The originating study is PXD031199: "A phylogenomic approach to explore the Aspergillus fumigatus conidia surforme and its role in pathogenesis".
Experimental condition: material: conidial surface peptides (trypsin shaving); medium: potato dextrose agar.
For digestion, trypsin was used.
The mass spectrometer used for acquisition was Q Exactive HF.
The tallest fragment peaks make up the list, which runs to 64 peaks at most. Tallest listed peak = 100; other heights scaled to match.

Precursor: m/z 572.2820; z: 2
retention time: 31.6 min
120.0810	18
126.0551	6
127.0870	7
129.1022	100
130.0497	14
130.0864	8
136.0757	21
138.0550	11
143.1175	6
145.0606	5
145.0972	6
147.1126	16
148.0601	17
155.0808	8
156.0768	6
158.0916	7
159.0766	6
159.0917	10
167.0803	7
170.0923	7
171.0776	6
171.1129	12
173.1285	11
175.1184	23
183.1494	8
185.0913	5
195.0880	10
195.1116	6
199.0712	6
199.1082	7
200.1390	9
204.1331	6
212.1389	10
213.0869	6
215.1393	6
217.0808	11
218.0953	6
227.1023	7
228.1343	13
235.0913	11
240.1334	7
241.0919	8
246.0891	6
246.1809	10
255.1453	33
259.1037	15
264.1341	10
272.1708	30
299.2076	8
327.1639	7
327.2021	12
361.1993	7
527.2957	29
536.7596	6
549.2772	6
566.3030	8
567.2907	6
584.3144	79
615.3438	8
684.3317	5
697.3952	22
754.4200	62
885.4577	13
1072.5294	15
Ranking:
  GSNMGIGPGTPR 0.99
Mods: none | Calculated monoisotopic mass: 1142.5502 Da | Cleavages seen: 8 of 11 | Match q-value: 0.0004 | Neutral mass: 1142.549 Da | Residues the ladder does not order: G1-S2, P8-T10
Interpreted peaks:
b2: 145.0606
y1-NH3: 158.0916
y1: 175.1184
internal GIG: 228.1343
b3-H2O: 241.0919
y2-NH3: 255.1453
b3: 259.1037
y2: 272.1708
y5: 527.2957
y6-H2O: 566.3030
y6-NH3: 567.2907
y6: 584.3144
y7: 697.3952
y8: 754.4200
y9: 885.4577